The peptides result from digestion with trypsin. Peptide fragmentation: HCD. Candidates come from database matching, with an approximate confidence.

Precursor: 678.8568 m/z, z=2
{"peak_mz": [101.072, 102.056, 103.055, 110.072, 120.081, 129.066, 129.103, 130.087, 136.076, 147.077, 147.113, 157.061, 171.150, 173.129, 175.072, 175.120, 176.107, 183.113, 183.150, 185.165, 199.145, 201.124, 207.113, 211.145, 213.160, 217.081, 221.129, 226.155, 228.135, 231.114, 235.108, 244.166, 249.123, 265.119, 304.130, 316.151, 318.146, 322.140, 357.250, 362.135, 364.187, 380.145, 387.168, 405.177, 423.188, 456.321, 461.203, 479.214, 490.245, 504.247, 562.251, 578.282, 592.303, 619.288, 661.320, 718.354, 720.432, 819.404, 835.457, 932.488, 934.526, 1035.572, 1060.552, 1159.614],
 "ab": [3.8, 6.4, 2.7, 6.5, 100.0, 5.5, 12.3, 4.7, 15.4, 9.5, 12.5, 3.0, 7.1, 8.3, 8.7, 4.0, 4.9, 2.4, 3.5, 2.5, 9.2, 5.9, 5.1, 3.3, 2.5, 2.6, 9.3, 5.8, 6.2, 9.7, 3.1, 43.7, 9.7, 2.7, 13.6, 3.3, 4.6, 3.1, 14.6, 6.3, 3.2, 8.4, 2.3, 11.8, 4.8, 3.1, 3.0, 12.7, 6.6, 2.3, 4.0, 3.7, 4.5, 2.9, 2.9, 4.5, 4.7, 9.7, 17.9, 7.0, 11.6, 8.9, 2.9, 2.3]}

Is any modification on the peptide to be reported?
No.

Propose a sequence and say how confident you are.
1. SSFTVDTYVLPK (almost certain)

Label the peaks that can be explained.
120.081 imm F | 129.103 y1-H2O | 130.087 y1-NH3 | 136.076 imm Y | 147.077 a2 | 147.113 y1 | 157.061 b2-H2O | 173.129 int(TV-CO) | 175.072 b2 | 183.113 int(TV-H2O) | 183.150 int(LP-CO) | 185.165 int(VL-CO) | 201.124 int(TV) | 207.113 int(SF-CO) | 211.145 int(LP) | 213.160 int(VL) | 217.081 int(DT) | 221.129 int(FT-CO) | 226.155 y2-H2O | 231.114 int(FT-H2O) | 235.108 int(SF) | 244.166 y2 | 249.123 int(FT) | 265.119 int(TY) | 304.130 b3-H2O | 316.151 int(TVD) | 322.140 b3 | 357.250 y3 | 362.135 int(DTY-H2O) | 364.187 int(TYV) | 380.145 int(DTY) | 405.177 b4-H2O | 423.188 b4 | 456.321 y4 | 479.214 int(VDTY) | 504.247 b5-H2O | 720.432 y6 | 835.457 y7 | 934.526 y8 | 1035.572 y9

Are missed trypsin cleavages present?
Zero missed sites.

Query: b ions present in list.
b2, b3 and b4.